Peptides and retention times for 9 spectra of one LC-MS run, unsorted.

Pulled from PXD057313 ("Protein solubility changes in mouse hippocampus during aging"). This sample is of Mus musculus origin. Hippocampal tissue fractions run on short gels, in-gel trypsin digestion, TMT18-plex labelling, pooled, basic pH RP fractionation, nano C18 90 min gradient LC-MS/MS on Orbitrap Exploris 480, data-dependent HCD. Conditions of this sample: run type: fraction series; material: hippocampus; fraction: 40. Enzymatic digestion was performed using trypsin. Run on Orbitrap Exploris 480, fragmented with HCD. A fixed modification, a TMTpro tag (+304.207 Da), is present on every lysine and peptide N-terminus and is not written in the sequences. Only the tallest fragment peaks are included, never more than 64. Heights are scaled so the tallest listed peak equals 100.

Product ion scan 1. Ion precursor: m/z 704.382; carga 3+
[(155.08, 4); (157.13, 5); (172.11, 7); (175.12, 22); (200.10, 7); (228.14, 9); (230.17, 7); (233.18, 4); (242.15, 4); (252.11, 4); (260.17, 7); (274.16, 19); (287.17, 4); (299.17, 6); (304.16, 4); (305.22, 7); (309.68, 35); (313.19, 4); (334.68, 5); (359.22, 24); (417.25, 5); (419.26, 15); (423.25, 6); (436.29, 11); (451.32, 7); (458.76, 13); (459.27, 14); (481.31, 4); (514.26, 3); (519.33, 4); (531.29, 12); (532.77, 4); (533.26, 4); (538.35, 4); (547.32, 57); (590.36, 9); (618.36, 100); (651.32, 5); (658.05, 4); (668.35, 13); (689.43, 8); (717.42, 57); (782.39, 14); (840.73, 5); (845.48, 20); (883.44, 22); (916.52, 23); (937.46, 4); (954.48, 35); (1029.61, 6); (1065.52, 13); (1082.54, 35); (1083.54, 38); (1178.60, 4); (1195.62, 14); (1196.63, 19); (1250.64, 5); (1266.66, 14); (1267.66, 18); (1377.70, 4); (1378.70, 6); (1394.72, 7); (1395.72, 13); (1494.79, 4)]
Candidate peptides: {"NQAVQALQATNHNLER": "very high, 99%"}
Identified fragments:
175.12: y1+
304.16: y2+
417.25: y3+
531.29: y4+
668.35: y5+
334.68: y5++
782.39: y6+
883.44: y7+
954.48: y8+
1082.54: y9+
1195.62: y10+
1266.66: y11+
1394.72: y12+
419.26: b1+
547.32: b2+
618.36: b3+
717.42: b4+
845.48: b5+
916.52: b6+
1029.61: b7+
514.26: y4-NH3+
651.32: y5-NH3+
937.46: y8-NH3+
1065.52: y9-NH3+
532.77: y9-H2O++
533.26: y9-NH3++
1178.60: y10-NH3+
1377.70: y12-NH3+
519.33: a2+
590.36: a3+
689.43: a4+
172.11: internal-QA-CO
200.10: internal-QA
228.14: internal-VQ
242.15: internal-LQ
252.11: internal-NH
299.17: internal-QAV
313.19: internal-QAL
305.22: tag ion
1083.54: y9+ isotope
1196.63: y10+ isotope
1267.66: y11+ isotope
1378.70: y12-NH3+ isotope
Retention time: 85.9 min

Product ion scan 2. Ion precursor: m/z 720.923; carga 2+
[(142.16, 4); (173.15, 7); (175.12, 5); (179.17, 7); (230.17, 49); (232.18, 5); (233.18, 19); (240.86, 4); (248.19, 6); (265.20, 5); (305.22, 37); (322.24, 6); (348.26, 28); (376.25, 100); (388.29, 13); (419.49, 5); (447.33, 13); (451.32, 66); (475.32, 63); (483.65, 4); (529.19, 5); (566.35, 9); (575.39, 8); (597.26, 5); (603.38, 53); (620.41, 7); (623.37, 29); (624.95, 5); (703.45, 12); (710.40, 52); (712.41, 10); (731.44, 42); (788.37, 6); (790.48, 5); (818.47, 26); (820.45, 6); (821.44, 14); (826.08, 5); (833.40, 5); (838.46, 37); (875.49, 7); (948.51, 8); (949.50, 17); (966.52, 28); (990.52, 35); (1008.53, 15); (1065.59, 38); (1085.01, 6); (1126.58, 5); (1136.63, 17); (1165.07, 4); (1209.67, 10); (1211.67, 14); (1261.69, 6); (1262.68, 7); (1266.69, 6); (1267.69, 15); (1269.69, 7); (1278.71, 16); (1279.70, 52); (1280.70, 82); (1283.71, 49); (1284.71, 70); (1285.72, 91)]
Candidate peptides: {"AVQQSGDK": "very high, 99%"}
Identified fragments:
451.32: y1+
566.35: y2+
623.37: y3+
710.40: y4+
838.46: y5+
966.52: y6+
1065.59: y7+
376.25: b1+
475.32: b2+
603.38: b3+
731.44: b4+
818.47: b5+
875.49: b6+
990.52: b7+
820.45: y5-H2O+
821.44: y5-NH3+
948.51: y6-H2O+
949.50: y6-NH3+
348.26: a1+
447.33: a2+
575.39: a3+
703.45: a4+
790.48: a5+
712.41: parent-NH3++
305.22: tag ion
Retention time: 27.7 min

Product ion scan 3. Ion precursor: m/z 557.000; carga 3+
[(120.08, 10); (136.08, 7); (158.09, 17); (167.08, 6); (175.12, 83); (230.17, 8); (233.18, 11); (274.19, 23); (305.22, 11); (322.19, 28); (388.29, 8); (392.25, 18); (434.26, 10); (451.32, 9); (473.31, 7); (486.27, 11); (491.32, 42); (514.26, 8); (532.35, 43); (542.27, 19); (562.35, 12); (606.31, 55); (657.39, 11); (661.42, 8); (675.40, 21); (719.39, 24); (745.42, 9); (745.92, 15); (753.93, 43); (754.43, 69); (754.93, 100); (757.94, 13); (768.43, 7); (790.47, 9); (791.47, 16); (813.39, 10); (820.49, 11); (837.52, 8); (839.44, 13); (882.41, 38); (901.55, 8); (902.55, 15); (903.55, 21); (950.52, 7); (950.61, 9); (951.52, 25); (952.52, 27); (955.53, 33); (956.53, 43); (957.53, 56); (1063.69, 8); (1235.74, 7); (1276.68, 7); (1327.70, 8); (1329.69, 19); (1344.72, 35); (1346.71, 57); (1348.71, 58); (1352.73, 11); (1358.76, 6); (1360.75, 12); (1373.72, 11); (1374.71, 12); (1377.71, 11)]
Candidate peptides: {"EGDLLTKER": "very high, 99%"}
Identified fragments:
175.12: y1+
837.52: y4+
950.61: y5+
1063.69: y6+
532.35: y6++
1235.74: y8+
434.26: b1+
606.31: b3+
719.39: b4+
158.09: y1-NH3+
820.49: y4-NH3+
305.22: tag ion
Retention time: 74.5 min

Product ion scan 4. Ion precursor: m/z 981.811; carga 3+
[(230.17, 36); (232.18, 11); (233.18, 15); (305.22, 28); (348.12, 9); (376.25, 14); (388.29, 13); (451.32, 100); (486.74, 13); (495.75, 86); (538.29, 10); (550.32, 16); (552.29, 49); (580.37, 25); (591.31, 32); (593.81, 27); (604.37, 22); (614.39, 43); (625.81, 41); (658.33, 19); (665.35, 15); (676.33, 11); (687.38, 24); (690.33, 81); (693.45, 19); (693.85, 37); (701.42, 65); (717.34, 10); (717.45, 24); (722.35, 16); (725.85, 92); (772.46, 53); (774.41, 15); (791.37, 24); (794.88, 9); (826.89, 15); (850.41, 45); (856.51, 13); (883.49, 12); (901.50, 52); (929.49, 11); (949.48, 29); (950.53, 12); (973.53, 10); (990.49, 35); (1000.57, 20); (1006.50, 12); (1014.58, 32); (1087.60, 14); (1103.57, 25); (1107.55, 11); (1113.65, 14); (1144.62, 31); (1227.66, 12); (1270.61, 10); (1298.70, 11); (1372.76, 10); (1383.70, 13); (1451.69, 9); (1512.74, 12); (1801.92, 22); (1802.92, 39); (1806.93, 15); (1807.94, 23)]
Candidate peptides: {"ASSHSTDLM(ox)EAMAM(ox)GSVEASYK": "very high, 99%"}
Identified fragments:
451.32: y1+
614.39: y2+
701.42: y3+
772.46: y4+
901.50: y5+
1000.57: y6+
1087.60: y7+
1144.62: y8+
376.25: b1+
550.32: b3+
687.38: b4+
774.41: b5+
990.49: b7+
495.75: b7++
1103.57: b8+
552.29: b8++
625.81: b9++
690.33: b10++
725.85: b11++
791.37: b12++
826.89: b13++
883.49: y5-H2O+
1227.66: y9-CH4SO+
1298.70: y10-CH4SO+
486.74: b7-H2O++
348.12: internal-M(ox)EA
305.22: tag ion
Retention time: 89.3 min

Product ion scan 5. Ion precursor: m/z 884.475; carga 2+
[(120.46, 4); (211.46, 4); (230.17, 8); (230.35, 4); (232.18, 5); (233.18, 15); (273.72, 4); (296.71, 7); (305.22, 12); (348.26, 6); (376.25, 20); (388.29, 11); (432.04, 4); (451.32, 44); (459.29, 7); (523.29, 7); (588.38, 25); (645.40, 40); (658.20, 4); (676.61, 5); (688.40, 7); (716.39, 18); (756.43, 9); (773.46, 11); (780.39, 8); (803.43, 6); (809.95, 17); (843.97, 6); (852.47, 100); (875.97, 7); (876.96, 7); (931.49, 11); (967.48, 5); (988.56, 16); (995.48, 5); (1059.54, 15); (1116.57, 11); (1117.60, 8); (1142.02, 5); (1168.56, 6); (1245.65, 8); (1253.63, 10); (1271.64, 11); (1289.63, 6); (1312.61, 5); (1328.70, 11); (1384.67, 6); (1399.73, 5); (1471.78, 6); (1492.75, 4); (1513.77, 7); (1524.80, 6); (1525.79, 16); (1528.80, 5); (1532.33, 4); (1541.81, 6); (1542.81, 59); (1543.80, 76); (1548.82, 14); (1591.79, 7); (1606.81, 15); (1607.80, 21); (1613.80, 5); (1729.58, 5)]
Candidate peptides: {"AM(ox)QESQQGHK": "very high, 99%"}
Identified fragments:
451.32: y1+
588.38: y2+
645.40: y3+
773.46: y4+
988.56: y6+
1117.60: y7+
1245.65: y8+
376.25: b1+
523.29: b2+
780.39: b4+
995.48: b6+
756.43: y4-NH3+
1328.70: y9-CH4SO+
459.29: b2-CH4SO+
716.39: b4-CH4SO+
803.43: b5-CH4SO+
931.49: b6-CH4SO+
1059.54: b7-CH4SO+
1116.57: b8-CH4SO+
1253.63: b9-CH4SO+
348.26: a1+
967.48: a6+
852.47: parent-CH4SO++
305.22: tag ion
Retention time: 12.5 min

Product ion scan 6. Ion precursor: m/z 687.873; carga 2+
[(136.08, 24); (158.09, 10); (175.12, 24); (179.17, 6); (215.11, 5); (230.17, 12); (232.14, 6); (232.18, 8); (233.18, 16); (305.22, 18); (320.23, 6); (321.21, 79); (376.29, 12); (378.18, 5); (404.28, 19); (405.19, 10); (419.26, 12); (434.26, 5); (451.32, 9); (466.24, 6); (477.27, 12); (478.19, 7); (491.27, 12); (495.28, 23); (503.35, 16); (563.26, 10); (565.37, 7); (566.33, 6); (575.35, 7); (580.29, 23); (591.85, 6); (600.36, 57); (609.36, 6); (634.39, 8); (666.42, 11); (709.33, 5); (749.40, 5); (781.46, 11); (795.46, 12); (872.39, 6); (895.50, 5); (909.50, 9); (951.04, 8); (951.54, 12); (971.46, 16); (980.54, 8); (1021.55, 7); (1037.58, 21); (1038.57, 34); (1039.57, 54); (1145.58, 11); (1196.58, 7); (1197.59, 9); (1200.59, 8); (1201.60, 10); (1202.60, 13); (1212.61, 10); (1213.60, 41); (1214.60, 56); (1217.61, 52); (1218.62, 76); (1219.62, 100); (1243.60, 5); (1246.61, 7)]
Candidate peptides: {"VVYENAYGR": "very high, 99%"}
Identified fragments:
175.12: y1+
232.14: y2+
466.24: y4+
580.29: y5+
709.33: y6+
872.39: y7+
971.46: y8+
404.28: b1+
503.35: b2+
666.42: b3+
795.46: b4+
909.50: b5+
980.54: b6+
158.09: y1-NH3+
215.11: y2-NH3+
378.18: y3-NH3+
563.26: y5-NH3+
376.29: a1+
478.19: internal-YENA
136.08: immonium Y
305.22: tag ion
Retention time: 67.6 min

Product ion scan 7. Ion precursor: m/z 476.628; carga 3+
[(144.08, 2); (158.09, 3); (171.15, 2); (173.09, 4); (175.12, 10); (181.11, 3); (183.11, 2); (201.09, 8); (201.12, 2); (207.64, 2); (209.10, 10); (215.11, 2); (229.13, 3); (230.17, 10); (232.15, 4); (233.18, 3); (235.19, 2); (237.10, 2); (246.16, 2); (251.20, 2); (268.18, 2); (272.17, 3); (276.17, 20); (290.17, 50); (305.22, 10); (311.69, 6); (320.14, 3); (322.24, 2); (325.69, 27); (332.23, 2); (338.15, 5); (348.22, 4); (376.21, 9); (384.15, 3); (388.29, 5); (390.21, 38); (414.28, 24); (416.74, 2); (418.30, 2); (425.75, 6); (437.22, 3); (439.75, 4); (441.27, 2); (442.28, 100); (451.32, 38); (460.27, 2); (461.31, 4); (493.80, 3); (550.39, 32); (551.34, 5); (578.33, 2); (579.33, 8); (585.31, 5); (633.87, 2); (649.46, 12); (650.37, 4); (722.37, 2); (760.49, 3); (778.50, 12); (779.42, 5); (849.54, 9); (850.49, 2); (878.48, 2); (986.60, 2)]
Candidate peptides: {"HHAEVVK": "very high, 99%"}
Identified fragments:
451.32: y1+
550.39: y2+
649.46: y3+
778.50: y4+
849.54: y5+
986.60: y6+
493.80: y6++
442.28: b1+
579.33: b2+
290.17: b2++
650.37: b3+
325.69: b3++
779.42: b4+
390.21: b4++
878.48: b5+
439.75: b5++
760.49: y4-H2O+
414.28: a1+
551.34: a2+
850.49: a5+
173.09: internal-AE-CO
181.11: internal-HA-CO
201.09: internal-AE
209.10: internal-HA
320.14: internal-HAE-H2O
338.15: internal-HAE
437.22: internal-HAEV
305.22: tag ion
Retention time: 13.5 min

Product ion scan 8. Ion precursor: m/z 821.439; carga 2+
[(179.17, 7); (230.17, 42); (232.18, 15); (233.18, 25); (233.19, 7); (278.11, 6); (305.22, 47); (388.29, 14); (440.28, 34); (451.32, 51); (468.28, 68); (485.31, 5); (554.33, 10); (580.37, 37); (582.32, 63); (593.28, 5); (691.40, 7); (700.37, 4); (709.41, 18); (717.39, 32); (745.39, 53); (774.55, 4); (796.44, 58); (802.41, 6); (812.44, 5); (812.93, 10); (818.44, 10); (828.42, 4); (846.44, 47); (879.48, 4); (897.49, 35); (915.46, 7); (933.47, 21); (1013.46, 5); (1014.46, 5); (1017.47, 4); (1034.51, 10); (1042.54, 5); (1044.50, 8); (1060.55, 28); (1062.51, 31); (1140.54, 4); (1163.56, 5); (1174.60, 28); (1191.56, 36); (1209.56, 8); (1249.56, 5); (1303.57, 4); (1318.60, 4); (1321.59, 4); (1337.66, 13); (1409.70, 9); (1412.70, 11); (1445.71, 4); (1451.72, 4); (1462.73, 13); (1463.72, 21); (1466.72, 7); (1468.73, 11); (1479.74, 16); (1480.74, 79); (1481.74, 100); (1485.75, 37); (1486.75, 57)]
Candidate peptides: {"YNYTSEEK": "very high, 99%"}
Identified fragments:
451.32: y1+
580.37: y2+
709.41: y3+
796.44: y4+
897.49: y5+
1060.55: y6+
1174.60: y7+
468.28: b1+
582.32: b2+
745.39: b3+
846.44: b4+
933.47: b5+
1062.51: b6+
1191.56: b7+
691.40: y3-H2O+
879.48: y5-H2O+
1042.54: y6-H2O+
828.42: b4-H2O+
915.46: b5-H2O+
1044.50: b6-H2O+
440.28: a1+
554.33: a2+
717.39: a3+
818.44: a4+
1034.51: a6+
1163.56: a7+
812.44: parent-H2O++
812.93: parent-NH3++
278.11: internal-NY
305.22: tag ion
Retention time: 69.2 min

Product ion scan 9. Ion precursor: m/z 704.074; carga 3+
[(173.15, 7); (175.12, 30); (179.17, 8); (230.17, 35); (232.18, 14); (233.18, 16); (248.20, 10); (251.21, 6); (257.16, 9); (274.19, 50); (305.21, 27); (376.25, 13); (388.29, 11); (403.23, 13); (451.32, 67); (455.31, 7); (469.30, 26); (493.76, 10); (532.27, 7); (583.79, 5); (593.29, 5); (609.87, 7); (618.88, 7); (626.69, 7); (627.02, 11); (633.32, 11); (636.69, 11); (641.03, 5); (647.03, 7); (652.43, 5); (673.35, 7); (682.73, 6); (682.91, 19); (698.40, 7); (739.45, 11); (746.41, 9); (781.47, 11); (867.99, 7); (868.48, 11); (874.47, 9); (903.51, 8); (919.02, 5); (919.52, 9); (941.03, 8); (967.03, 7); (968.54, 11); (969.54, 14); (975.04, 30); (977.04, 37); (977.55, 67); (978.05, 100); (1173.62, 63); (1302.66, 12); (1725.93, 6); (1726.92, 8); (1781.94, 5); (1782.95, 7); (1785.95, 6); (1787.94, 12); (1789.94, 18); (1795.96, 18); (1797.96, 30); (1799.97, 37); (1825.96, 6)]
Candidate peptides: {"AKEPTTQITEEVR": "very high, 99%"}
Identified fragments:
175.12: y1+
274.19: y2+
403.23: y3+
532.27: y4+
633.32: y5+
746.41: y6+
874.47: y7+
1173.62: y10+
1302.66: y11+
867.99: y12++
376.25: b1+
469.30: b3++
618.88: b6++
682.91: b7++
739.45: b8++
919.02: b11++
257.16: y2-NH3+
609.87: b6-H2O++
698.40: parent-NH3+++
305.21: tag ion
868.48: y12++ isotope
919.52: b11++ isotope
Retention time: 82.0 min